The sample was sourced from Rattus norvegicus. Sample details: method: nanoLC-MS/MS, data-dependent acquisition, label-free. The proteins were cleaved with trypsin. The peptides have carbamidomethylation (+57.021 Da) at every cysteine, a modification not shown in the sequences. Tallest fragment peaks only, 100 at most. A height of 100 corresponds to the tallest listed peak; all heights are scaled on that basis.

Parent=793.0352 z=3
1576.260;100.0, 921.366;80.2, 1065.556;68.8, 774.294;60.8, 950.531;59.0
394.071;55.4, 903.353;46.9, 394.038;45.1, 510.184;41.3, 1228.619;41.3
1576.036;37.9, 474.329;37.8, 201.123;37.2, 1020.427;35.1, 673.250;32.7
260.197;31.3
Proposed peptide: TPED[Dehydrated]GEYFVEYDGGNTFTILK
Est. probability: 20%
Other possibilities: T[Dehydrated]PEDGEYFVEYDGGNTFTILK (prob. 5%); TPE[Dehydrated]DGEYFVEYDGGNTFTILK (prob. 5%); TPEDGE[Dehydrated]YFVEYDGGNTFTILK (prob. 5%); another sequence or form (prob. 65%)
Identified fragments for the first candidate: 260.197 y2 | 474.329 y4 | 510.184 int. PED[Dehydrated]GE | 673.250 int. PED[Dehydrated]GEY | 774.294 b7 | 903.353 b8-H2O | 921.366 b8 | 950.531 y9 | 1020.427 b9 | 1065.556 y10 | 1228.619 y11